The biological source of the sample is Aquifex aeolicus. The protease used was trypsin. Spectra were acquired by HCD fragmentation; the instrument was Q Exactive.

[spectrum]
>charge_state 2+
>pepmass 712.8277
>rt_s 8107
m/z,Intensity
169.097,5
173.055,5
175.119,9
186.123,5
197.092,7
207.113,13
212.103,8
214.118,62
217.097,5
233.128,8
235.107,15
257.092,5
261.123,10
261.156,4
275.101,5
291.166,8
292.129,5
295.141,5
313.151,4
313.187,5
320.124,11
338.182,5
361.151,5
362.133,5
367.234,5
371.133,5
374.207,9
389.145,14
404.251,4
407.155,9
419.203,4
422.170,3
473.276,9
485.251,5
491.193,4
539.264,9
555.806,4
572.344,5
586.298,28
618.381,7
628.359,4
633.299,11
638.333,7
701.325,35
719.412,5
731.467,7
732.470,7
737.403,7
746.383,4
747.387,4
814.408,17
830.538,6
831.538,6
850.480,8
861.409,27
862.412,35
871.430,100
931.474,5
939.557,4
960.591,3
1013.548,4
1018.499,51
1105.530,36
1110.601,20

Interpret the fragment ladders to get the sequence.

Neutral precursor mass: 1423.641 Da, from m/z 712.8277 at charge 2+.

y ladder from the C-terminus, baseline water + proton = 19.018:
y1 175.119: +156.101 = R
y2 338.182: +163.063 = Y
y3 485.251: +147.069 = F
y4 586.298: +101.047 = T
y5 701.325: +115.027 = D
y6 814.408: +113.083 = L/I
y7 871.430: +57.022 = G
y8 1018.499: +147.069 = F
y9 1105.530: +87.031 = S
How far from the last y ion to MH+? 319.12 = unidentified residues

b ladder, starting at 1.007 for a proton, read from the N-terminus:
b2 173.055: +172.048 = a gap that could be D + G
b3 320.124: +147.069 = F
b4 407.155: +87.031 = S

Combined: <172.048>FSFGLDTFYR. These steps give only the mass of each gap. Mass does not tell L from I, so L stands for either.

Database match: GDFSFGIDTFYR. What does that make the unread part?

172.048 Da is GD, whose residues add up to 172.048.
Whole peptide: calculated 1423.641 Da, measured 1423.641.

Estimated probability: 0.99
Peak annotations: 871.430 -> y7, 1018.499 -> y8, 1105.530 -> y9, 701.325 -> y5, 586.298 -> y4, 814.408 -> y6, 235.107 -> int FS, 389.145 -> b4-H2O, 207.113 -> int FS-CO, 320.124 -> b3, 407.155 -> b4, 175.119 -> y1, 217.097 -> int FS-H2O, 485.251 -> y3, 173.055 -> b2, 338.182 -> y2, 292.129 -> a3